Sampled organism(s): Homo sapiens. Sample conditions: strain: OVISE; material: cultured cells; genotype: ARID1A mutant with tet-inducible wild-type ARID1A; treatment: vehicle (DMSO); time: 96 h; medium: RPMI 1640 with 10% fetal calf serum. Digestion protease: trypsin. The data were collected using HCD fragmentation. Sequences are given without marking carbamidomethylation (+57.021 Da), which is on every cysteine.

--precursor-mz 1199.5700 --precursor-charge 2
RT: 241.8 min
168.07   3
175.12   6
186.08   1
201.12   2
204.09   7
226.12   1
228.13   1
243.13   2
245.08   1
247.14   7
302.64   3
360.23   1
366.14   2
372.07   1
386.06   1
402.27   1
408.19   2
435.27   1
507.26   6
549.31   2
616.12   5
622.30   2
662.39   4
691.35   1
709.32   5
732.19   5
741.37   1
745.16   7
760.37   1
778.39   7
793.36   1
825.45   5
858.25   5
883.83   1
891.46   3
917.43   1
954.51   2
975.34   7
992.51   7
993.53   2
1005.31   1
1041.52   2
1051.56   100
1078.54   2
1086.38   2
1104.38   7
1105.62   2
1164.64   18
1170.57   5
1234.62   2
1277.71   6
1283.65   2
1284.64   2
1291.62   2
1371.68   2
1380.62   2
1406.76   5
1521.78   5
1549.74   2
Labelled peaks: 175.12 y1 +R, 435.27 y3 +FI, 549.31 y4 +N, 662.39 y5 +L, 825.45 y6 +Y, 954.51 y7 +E, 1051.56 y8 +P, 1164.64 y9 +I, 1277.71 y10 +L, 1406.76 y11 +E, 975.34 b8-17, 1104.38 b9-17, 201.12 a2, 228.13 internal LN, 243.13 internal EL
Peptide call: DLIMDN(deam)CEELIPEYLNFIR
Probability correct: 0.90
Lower-ranked matches: DLIMDNCEELIPEYLNFIR as its M+1 isotope (confidence 0.05)
Modified residues: deamidation on N6
Source protein: Putative heat shock protein HSP 90-alpha A4 (HSP90AA4P, Q58FG1)
Protein's organism: Homo sapiens
Order not shown by the fragments: D1-E8, F17-I18